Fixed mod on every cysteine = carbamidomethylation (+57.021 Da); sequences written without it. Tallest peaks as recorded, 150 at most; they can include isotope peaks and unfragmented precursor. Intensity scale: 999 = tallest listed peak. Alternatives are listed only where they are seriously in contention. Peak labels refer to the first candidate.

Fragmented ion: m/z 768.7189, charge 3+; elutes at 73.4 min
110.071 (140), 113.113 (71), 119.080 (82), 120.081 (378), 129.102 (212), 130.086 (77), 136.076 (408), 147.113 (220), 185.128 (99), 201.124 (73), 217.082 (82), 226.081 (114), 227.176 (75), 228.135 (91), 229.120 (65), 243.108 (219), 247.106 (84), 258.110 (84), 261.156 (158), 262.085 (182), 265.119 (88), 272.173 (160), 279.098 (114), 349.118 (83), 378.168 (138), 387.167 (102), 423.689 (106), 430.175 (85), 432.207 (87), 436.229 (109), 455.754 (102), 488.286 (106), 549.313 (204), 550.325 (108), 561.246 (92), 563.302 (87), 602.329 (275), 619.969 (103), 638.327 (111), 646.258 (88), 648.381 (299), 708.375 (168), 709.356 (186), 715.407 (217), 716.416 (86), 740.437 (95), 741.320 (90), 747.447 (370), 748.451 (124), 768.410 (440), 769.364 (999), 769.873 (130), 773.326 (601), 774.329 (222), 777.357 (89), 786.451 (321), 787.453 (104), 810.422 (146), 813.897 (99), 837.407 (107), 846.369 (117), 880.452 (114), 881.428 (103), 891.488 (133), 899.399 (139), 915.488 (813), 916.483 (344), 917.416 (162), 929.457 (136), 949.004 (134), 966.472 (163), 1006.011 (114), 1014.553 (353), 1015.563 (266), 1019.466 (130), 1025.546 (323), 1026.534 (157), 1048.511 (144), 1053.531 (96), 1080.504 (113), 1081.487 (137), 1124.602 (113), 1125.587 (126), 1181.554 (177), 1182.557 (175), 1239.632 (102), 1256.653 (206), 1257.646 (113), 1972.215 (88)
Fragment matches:
147.113  y1
261.156  y2
488.286  y4
602.329  y5
715.407  y6
786.451  y7
915.488  y8
1014.553  y9
1256.653  y11
262.085  b2
349.118  b3
777.357  b7
1048.511  b10
129.102  y1-H2O
130.086  y1-NH3
1124.602  y10-H2O
1125.587  y10-NH3
563.302  y10-NH3^2
1239.632  y11-NH3
430.175  b4-H2O
646.258  b6-H2O
846.369  b8-H2O
917.416  b9-H2O
716.416  y6 13C
787.453  y7 13C
916.483  y8 13C
1015.563  y9 13C
1257.646  y11 13C
Peptide: TCSVESLSAINQVEALNNLNK
Confidence in the match: 90%
Other candidates: none close
Modifications: only the fixed ones | Calculated monoisotopic mass: 2303.1427 Da | Matched intensity: 34% | Bonds covered: 12 of 20 | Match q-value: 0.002 | Protein match: Dual E2 ubiquitin-conjugating enzyme/E3 ubiquitin-protein ligase BIRC6 (Birc6, O88738) | Measured neutral mass: 2303.135 Da | Order taken from the database: T1-C2, V4-L7, S8-I10, N11-Q12, N18-L19
Probable co-eluting peptide: GAHGIIVVYDVTDQESFNNVK/3 at m/z 769.05, with b5 436.229, b6 549.313, b7 648.381, y7 837.407, b10 1025.546, y9 1080.504

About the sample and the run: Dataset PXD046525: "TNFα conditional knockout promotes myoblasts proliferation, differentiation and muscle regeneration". Organism of origin: Mus musculus. Sample details: material: primary myoblasts; genotype: floxed control (Tnf flox); time: 2 days differentiation; extract: cytoplasmic protein fraction. Enzymatic digestion was performed using trypsin. Fragmentation by HCD; spectra measured on Orbitrap Exploris 480.